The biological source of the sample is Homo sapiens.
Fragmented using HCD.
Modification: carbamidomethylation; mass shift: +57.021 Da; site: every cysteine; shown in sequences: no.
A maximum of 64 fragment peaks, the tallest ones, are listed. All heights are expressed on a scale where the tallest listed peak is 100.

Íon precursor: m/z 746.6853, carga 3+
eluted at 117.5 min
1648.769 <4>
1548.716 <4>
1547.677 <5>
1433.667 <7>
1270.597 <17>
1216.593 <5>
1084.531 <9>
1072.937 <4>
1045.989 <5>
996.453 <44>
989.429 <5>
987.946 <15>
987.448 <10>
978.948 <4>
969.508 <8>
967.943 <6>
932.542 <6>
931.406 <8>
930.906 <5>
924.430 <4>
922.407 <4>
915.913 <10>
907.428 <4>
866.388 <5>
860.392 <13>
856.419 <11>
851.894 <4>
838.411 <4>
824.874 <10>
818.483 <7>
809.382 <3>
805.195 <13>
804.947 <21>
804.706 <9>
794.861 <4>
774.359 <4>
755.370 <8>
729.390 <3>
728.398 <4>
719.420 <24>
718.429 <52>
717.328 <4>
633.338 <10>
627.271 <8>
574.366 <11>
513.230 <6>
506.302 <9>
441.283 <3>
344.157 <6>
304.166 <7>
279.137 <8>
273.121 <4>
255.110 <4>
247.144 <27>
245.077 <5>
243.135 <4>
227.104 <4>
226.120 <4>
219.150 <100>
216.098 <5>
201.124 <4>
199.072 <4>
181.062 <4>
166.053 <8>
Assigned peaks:
216.10  int SQ
219.15  a2
243.14  y2-H2O
245.08  int ED
247.14  b2
255.11  int GSQ-H2O
273.12  int GSQ
304.17  b3
344.16  int GSQA
513.23  y4
627.27  y5
717.33  y12++
755.37  y6
774.36  y13++
824.87  y14++
838.41  y7-H2O
851.89  y15-NH3++
856.42  y7
860.39  y15++
915.91  y16-NH3++
924.43  y16++
967.94  y17++
969.51  y8
987.45  y18-H2O++
987.95  y18-NH3++
996.45  y18++
1045.99  y19++
1084.53  y9
1270.60  y11
1433.67  y12
1547.68  y13
1648.77  y14
Candidate: FVGSQATNYGEDLTKNHDEL [0.99]
PTMs: none; Monoisotopic mass: 2237.0237 Da; Backbone bonds with an ion: 15 of 19; From protein: Reticulocalbin-1 (RCN1, Q15293); Location: 312-331; Protein's organism: Homo sapiens; Measured neutral mass: 2237.034 Da